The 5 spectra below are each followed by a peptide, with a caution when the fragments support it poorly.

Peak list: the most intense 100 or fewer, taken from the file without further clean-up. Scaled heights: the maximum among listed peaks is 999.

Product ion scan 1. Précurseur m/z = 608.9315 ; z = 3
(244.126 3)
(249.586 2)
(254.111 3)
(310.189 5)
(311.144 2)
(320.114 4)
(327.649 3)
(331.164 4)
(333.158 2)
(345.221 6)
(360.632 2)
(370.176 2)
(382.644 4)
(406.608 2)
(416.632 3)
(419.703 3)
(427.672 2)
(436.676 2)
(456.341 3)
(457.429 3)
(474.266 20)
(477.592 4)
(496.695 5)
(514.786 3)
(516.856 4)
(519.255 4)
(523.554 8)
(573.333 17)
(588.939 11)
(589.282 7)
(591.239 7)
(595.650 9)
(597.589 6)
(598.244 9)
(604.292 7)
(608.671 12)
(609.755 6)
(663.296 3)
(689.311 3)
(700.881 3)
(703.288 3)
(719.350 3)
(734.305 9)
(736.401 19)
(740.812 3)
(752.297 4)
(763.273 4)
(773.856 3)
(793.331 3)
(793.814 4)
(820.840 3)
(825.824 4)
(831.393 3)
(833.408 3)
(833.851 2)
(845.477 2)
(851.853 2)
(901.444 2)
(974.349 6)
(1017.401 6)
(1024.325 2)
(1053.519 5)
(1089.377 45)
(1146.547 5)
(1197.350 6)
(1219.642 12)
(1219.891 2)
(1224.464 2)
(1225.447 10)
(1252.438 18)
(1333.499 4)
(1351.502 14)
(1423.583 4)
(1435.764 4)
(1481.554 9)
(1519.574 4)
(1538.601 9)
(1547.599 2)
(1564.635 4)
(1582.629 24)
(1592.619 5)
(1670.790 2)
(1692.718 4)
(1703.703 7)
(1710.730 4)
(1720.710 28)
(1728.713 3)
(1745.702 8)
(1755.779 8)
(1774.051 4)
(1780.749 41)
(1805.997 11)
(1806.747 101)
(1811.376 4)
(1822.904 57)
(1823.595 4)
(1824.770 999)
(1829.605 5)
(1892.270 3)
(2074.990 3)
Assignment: NKDQGTYEDYVEGLR and a potassium ion in place of a proton (+37.956 Da), position not fixed by the fragments
Confidence in the match: 40%
Peak annotations: 1824.770 = precursor | 1089.377 = b9 | 1582.629 = y13 | 474.266 = y4 | 736.401 = y6 | 1252.438 = b10 | 573.333 = y5 | 1351.502 = b11 | 734.305 = y12++ | 591.239 = y9++ | 974.349 = b8 | 345.221 = y3 | 1333.499 = b11-H2O | 825.824 = b14++ | 1564.635 = y13-H2O | 1692.718 = y14-H2O | 1519.574 = b13-H2O | 1710.730 = y14 | 833.408 = y7-H2O

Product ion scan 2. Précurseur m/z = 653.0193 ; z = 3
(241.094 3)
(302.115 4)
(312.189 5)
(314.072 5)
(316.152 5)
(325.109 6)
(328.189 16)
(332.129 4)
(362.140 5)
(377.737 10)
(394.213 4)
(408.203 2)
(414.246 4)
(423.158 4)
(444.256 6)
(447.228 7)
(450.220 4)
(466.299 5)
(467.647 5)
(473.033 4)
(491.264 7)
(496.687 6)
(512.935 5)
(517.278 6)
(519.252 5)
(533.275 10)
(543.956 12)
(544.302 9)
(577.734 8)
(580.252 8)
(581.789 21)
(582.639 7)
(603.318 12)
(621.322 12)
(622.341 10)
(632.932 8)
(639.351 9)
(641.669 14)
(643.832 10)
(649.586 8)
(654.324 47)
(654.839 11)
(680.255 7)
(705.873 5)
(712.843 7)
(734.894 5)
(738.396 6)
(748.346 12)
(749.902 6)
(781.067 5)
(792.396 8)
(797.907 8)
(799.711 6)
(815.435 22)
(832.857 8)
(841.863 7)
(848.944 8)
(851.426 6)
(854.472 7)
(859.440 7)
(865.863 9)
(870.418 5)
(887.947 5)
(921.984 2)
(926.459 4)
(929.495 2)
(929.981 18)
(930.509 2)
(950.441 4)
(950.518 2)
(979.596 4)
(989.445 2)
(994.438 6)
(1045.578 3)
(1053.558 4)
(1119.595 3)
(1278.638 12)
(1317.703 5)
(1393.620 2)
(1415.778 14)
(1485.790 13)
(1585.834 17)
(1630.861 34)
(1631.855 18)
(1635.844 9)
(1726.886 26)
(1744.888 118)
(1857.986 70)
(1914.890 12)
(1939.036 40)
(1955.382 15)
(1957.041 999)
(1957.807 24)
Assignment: VLDSGAPIKIPVGPETLGR, carrying a calcium ion in place of two protons (+37.947 Da) at an undetermined site
Confidence in the match: 30%
Peak annotations: 1957.041 = precursor | 1744.888 = y17 | 1857.986 = y18 | 1726.886 = y17-H2O | 815.435 = y16++ | 328.189 = b3 | 1485.790 = y14 | 543.956 = y16+++ | 797.907 = b16-H2O++ | 1317.703 = y12 | 734.894 = y14-NH3++ | 929.495 = y18++

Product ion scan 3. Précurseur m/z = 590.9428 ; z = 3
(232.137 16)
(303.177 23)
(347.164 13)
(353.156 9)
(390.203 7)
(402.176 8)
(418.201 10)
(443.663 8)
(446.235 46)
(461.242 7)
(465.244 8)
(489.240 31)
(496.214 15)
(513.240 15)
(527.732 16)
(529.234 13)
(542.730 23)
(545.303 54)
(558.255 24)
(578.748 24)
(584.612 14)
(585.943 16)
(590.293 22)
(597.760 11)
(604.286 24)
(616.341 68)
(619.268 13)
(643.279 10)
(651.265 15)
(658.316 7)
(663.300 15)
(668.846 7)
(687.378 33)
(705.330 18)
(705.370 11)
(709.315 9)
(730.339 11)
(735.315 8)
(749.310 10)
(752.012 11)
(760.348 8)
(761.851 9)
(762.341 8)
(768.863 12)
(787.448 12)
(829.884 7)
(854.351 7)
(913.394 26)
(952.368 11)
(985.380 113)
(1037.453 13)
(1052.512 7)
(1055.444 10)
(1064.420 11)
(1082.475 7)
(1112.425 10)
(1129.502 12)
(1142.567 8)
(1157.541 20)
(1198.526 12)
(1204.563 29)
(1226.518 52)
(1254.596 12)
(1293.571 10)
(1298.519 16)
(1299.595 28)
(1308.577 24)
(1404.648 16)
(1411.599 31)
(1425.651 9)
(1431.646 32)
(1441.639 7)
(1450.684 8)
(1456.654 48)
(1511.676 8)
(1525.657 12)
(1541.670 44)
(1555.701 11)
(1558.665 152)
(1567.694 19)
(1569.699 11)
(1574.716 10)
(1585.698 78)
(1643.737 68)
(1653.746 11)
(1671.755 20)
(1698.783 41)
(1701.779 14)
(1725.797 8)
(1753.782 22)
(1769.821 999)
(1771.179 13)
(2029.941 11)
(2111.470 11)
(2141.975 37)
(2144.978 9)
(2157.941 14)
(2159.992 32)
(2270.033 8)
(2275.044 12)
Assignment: VIFLEDDDVAAVVDGR and a calcium ion in place of two protons (+37.947 Da), position not fixed by the fragments
Confidence in the match: 90%
From protein: Glutamine--fructose-6-phosphate aminotransferase [isomerizing] 1 (GFPT1, Q06210)
Peak annotations: 1558.665 = y14 | 985.380 = b8 | 616.341 = y6 | 545.303 = y5 | 1226.518 = b11 | 446.235 = y4 | 687.378 = y7 | 1411.599 = y13 | 1671.755 = y15 | 527.732 = y10++ | 1298.519 = y12 | 232.137 = y2 | 347.164 = y3 | 1198.526 = a11 | 1653.746 = y15-H2O | 390.203 = internal-FLE

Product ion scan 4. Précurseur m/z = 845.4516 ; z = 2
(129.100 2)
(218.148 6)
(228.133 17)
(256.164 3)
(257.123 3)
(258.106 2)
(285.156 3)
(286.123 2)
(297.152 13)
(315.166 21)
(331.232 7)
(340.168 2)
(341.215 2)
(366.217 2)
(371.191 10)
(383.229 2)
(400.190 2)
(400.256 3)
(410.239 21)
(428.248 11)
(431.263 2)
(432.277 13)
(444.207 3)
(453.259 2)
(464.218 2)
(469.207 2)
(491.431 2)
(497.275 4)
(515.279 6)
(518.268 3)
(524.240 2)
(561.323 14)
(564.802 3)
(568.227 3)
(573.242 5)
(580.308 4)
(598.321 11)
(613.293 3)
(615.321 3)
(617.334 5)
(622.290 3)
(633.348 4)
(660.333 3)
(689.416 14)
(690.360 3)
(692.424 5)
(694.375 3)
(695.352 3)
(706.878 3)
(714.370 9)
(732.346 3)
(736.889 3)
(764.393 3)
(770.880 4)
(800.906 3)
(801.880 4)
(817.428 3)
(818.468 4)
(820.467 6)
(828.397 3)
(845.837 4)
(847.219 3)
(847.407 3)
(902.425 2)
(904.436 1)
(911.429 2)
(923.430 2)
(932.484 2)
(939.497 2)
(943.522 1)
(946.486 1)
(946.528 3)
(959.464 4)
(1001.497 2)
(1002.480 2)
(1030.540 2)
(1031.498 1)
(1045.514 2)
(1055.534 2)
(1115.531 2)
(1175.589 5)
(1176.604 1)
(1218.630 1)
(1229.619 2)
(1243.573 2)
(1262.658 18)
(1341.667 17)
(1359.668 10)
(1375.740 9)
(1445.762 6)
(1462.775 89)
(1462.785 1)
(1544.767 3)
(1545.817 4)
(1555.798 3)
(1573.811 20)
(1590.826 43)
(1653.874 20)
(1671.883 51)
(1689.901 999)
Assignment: VQSISTQQEKETIAK
Confidence in the match: 99%
Calculated mass: 1688.8945 Da
Matched intensity: 84%
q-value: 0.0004
From protein: ATP synthase peripheral stalk subunit b, mitochondrial (ATP5PB, P24539)
Specificity: one end was not made by the enzyme
Peak annotations: 1689.901 = precursor | 1462.775 = y13 | 1590.826 = y14 | 315.166 = b3 | 410.239 = b4-H2O | 1573.811 = y14-NH3 | 1262.658 = y11 | 1341.667 = b12-H2O | 228.133 = b2 | 689.416 = y6 | 561.323 = y5 | 432.277 = y4 | 297.152 = b3-H2O | 598.321 = b6-H2O | 428.248 = b4 | 1359.668 = b12 | 1375.740 = y12 | 331.232 = y3 | 1445.762 = y13-NH3 | 515.279 = b5 | 218.148 = y2 | 497.275 = b5-H2O | 818.468 = y7 | 946.528 = y8 | 736.889 = b13++ | 400.256 = a4 | 1001.497 = b9 | 129.100 = y1-H2O

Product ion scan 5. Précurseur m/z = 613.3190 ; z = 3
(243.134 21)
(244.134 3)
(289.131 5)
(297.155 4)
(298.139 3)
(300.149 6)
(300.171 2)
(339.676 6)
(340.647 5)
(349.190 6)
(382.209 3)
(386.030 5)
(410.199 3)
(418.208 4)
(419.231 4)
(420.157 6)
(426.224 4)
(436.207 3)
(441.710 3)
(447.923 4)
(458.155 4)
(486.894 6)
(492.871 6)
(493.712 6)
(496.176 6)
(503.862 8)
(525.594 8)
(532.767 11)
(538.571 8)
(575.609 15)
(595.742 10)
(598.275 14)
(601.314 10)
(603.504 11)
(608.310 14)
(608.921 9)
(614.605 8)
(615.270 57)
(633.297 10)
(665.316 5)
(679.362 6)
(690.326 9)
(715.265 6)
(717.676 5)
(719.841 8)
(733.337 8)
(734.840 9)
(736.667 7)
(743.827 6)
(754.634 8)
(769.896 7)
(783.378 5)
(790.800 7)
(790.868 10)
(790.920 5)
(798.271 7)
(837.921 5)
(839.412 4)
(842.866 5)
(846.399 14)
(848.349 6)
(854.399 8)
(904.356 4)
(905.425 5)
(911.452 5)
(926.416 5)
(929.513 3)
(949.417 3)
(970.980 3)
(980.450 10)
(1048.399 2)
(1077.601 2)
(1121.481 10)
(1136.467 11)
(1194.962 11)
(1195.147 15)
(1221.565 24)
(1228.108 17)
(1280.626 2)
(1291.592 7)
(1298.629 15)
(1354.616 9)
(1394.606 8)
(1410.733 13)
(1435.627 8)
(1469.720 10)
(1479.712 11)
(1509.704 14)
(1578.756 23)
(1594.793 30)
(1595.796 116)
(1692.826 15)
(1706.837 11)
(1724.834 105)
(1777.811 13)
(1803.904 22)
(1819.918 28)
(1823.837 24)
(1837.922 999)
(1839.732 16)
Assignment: LEGQLEALSLEASQALK with a potassium ion in place of a proton (+37.956 Da); the site is not settled
Confidence in the match: 25%
Peak annotations: 1837.922 = precursor | 1595.796 = y15 | 1724.834 = y16 | 1221.565 = b11 | 1578.756 = b15 | 243.134 = b2 | 1410.733 = y13 | 1706.837 = y16-H2O | 854.399 = y16-NH3++ | 769.896 = y14++ | 300.149 = b3 | 410.199 = b4-H2O | 1280.626 = y12-NH3

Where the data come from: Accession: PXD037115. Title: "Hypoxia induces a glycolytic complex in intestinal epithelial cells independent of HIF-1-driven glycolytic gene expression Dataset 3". The sample was prepared from Homo sapiens. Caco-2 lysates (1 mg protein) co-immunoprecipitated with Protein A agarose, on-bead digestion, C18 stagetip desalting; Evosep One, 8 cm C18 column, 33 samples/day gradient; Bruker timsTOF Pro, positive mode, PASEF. enzyme=trypsin. Where isotope peaks gave a fragment's charge, it was converted to its singly charged m/z.